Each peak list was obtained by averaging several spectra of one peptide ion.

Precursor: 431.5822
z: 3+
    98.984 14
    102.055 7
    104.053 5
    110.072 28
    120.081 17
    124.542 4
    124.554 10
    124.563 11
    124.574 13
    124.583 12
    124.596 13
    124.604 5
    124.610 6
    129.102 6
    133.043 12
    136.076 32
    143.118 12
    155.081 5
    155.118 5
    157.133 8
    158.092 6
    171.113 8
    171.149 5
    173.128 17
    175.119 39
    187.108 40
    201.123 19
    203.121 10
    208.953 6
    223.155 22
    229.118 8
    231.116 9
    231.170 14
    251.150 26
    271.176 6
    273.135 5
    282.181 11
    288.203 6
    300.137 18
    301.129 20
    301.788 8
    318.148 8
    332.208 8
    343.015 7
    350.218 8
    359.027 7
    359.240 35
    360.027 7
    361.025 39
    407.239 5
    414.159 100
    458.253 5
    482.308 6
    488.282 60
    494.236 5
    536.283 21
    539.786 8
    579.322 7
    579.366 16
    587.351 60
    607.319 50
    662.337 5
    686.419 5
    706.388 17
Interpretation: HIVGEAVVEAIR, probability 99%
Modified residues: none
Formula: C57H97N17O17
Calculated monoisotopic mass: 1291.7248 Da
Bond coverage: 10 of 11
Source protein: Argininosuccinate lyase (argH, P11447)
Position in protein: 386-397
Taxon: Escherichia coli
Residues whose order the peaks leave open: H1-I2
Interpreted peaks: 175.119 y1 +R; 288.203 y2 +I; 359.240 y3 +A; 488.282 y4 +E; 587.351 y5 +V; 686.419 y6 +V; 251.150 b2 +HI; 350.218 b3 +V; 407.239 b4 +G; 536.283 b5 +E; 607.319 b6 +A; 706.388 b7 +V; 158.092 y1-NH3; 271.176 y2-NH3; 332.208 b3-H2O; 223.155 a2; 579.322 a6; 102.055 E immonium; 110.072 H immonium

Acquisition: The analysed material came from Escherichia coli. The experiment used HCD for fragmentation.